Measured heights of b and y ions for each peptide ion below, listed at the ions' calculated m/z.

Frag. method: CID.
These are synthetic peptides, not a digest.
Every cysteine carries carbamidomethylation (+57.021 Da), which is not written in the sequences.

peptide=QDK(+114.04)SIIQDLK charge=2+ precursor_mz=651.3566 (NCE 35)
244.093	4	b2
260.197	89	y2
343.677	1	b5++
375.224	44	y3
408.745	2	y7++
464.248	2	b7++
486.231	23	b3
503.282	100	y4
521.762	11	b8++
529.814	77	y8++
573.263	6	b4
578.304	7	b9++
587.327	30	y9++
616.366	96	y5
686.347	6	b5
729.451	30	y6
799.431	17	b6
816.483	65	y7
927.489	5	b7
1042.516	27	b8
1058.620	10	y8
1155.600	12	b9
1173.647	2	y9

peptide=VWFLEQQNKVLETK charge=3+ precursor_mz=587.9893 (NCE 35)
248.160	4	y2
286.155	37	b2
433.223	8	b3
490.287	2	y4
544.309	8	y9++
546.307	4	b4
608.830	10	y10++
665.372	19	y11++
738.906	100	y12++
757.904	4	b12++
831.946	29	y13++

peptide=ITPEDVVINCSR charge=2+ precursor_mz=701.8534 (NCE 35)
422.182	2	y3
441.234	1	b4
536.225	10	y4
594.788	100	y10++
645.311	2	y11++
649.309	6	y5
655.330	3	b6
748.377	6	y6
754.398	3	b7
847.445	2	y7
867.482	5	b8
962.472	2	y8
1188.568	6	y10